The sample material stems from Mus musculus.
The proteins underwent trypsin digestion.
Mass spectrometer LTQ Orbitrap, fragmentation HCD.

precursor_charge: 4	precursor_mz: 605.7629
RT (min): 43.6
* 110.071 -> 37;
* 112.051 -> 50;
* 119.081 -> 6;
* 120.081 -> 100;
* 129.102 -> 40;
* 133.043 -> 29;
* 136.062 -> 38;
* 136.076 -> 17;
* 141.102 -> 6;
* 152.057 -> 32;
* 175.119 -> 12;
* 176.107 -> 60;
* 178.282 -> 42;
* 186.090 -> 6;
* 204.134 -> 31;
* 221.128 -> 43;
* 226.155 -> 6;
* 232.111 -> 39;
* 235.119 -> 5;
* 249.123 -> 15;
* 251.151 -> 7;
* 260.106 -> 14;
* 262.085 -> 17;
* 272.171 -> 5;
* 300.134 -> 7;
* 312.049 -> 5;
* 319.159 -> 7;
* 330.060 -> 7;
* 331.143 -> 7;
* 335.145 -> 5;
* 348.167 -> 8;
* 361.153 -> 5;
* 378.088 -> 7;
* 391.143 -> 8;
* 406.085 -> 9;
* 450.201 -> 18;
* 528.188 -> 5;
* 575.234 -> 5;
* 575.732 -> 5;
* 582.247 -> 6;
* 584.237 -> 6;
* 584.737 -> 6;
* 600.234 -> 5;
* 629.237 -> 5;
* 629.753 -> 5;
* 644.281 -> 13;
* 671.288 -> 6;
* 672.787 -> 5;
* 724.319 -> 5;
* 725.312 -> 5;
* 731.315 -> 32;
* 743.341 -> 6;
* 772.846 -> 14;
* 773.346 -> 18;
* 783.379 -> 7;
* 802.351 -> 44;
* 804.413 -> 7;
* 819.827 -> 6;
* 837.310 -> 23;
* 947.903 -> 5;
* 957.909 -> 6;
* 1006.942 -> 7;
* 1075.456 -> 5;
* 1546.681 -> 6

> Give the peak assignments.
120.081 immonium F | 802.351 y(8) | 221.128 a(2) | 129.102 y(1)-H2O | 110.071 immonium H | 731.315 y(7) | 204.134 y(2) | 133.043 immonium C(cam) | 773.346 y(14)++ 13C | 450.201 y(4) | 249.123 b(2) | 772.846 y(14)++ | 644.281 y(6) | 391.143 b(3)-H2O | 331.143 int C(cam)VA | 319.159 y(3) | 743.341 int PKEDC(cam)I | 361.153 int TC(cam)V | 947.903 y(17)-H2O++ | 1075.456 y(10) | 724.319 y(13)++

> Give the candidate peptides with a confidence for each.
  FTC(cam)VAC(cam)HPKEDC(cam)IASGHMDGK | confident, 99%

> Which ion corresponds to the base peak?
m/z 120.081 is immonium F: the immonium ion of phenylalanine.

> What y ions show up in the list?
y2, y3, y4, y6, y7, y8, y10, y13 and y14.

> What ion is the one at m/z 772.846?
m/z 772.846 corresponds to y(14)++, i.e. the last 14 residues (PKEDCIASGHMDGK), charge 2+.